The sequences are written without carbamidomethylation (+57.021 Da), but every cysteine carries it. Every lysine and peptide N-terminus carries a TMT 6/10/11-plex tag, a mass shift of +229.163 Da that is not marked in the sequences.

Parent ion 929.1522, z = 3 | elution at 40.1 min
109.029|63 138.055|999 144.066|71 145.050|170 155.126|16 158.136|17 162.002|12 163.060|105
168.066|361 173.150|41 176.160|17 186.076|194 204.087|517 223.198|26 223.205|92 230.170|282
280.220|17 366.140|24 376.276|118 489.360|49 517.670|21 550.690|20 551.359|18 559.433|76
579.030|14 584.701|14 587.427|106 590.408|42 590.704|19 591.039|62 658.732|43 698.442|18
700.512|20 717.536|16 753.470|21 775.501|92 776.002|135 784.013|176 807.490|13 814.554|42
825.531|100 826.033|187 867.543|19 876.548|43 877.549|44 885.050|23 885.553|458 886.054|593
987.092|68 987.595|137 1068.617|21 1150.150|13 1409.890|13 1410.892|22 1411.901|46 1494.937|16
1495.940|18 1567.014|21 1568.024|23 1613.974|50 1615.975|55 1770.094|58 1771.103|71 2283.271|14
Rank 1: KLN(HexNAc2Hex5)YTLK at M+2
Posterior probability: 90%
Modifications: an N-glycan of composition HexNAc2Hex5 on N3; Calculated mass: 2782.4342 Da; Bonds covered: 6 of 6; From protein: Aminopeptidase N (Anpep, P97449); Position in protein: 126-132; Organism: Mus musculus; Order not shown by the fragments: none
Fragment ions:
m/z 138.06: HexNAc fragment oxonium
m/z 144.07: HexNAc fragment oxonium
m/z 168.07: HexNAc-2H2O oxonium
m/z 186.08: HexNAc-H2O oxonium
m/z 204.09: HexNAc oxonium
m/z 230.17: tag ion
m/z 366.14: HexHexNAc oxonium
m/z 376.28: y1
m/z 489.36: y2
m/z 559.43: a1
m/z 587.43: b1
m/z 590.41: y3
m/z 590.70: Y1^3
m/z 591.04: Y1^3 isotope
m/z 700.51: b2
m/z 753.47: y4
m/z 784.01: Y0^2
m/z 814.55: b3
m/z 885.55: Y1^2
m/z 886.05: Y1^2 isotope
m/z 987.09: Y2^2
m/z 987.60: Y2^2 isotope
m/z 1567.01: Y0
m/z 1568.02: Y0 isotope
m/z 1770.09: Y1
m/z 1771.10: Y1 isotope

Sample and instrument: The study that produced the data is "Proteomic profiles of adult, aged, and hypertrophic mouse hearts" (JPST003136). Biological source: Mus musculus. Experimental condition: strain: C57BL/6J; material: heart left ventricle. Proteolytic enzyme: trypsin. MS instrument: Q Exactive | fragmentation: HCD.